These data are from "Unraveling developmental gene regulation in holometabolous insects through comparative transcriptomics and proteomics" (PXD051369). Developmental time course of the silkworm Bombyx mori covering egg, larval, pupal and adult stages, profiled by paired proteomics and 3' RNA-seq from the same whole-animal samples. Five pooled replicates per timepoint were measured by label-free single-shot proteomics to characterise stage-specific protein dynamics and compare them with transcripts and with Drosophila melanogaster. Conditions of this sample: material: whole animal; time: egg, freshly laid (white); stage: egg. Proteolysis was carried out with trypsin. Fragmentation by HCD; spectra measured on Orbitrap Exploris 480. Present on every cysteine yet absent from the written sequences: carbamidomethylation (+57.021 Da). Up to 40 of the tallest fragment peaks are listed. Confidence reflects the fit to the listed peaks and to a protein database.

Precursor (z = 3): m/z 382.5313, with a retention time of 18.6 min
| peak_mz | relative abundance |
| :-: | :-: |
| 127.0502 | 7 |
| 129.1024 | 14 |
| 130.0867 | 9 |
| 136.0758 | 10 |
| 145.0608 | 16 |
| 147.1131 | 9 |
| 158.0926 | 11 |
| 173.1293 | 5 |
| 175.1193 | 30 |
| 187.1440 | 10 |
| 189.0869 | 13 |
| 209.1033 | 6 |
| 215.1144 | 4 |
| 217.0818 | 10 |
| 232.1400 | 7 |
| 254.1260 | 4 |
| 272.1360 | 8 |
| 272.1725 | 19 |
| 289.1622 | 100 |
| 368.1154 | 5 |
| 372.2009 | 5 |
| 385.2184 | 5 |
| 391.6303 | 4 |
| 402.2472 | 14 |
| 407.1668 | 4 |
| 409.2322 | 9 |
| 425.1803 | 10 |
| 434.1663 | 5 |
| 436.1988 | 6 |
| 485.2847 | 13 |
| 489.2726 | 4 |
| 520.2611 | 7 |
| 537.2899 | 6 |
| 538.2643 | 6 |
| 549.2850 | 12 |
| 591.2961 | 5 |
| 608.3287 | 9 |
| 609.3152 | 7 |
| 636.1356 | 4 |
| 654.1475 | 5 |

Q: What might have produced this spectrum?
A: HADTLAQHPR - 99%

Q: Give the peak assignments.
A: y1 (175.1193) | y2 (272.1725) | y3 (409.2322) | y4 (537.2899) | y5 (608.3287) | b2 (209.1033) | b4 (425.1803) | b5 (538.2643) | y1-NH3 (158.0926) | b4-H2O (407.1668) | b6-H2O (591.2961)

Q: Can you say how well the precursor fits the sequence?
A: Error -1.5 ppm vs. calculated m/z 382.5319.

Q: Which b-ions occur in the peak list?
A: b2, b4 and b5.